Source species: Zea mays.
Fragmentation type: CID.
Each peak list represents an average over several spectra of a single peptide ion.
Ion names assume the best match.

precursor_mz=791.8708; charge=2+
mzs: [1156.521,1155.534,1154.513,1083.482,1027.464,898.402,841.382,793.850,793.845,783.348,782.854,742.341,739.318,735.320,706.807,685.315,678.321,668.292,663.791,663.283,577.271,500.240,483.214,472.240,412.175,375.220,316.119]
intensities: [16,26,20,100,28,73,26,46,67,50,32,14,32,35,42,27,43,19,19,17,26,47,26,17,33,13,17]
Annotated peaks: 1083.482 -> y10; 898.402 -> y8; 783.348 -> precursor-NH3++; 500.240 -> b6; 678.321 -> y6; 706.807 -> y14++; 735.320 -> y15++; 412.175 -> b5-NH3; 782.854 -> precursor-H2O++; 685.315 -> b8; 483.214 -> b6-NH3; 1155.534 -> y11 isotope; 841.382 -> y7; 577.271 -> y5; 1154.513 -> y11; 668.292 -> b8-NH3; 663.791 -> y13++ isotope; 472.240 -> y4-H2O; 663.283 -> y13++; 316.119 -> internal GSGN; 1156.521 -> y11 2nd isotope; 742.341 -> b9; 375.220 -> y3
Peptide matches: {"IGSGNAGQGYTSDEVK": 0.99}
Formula: C65H103N19O27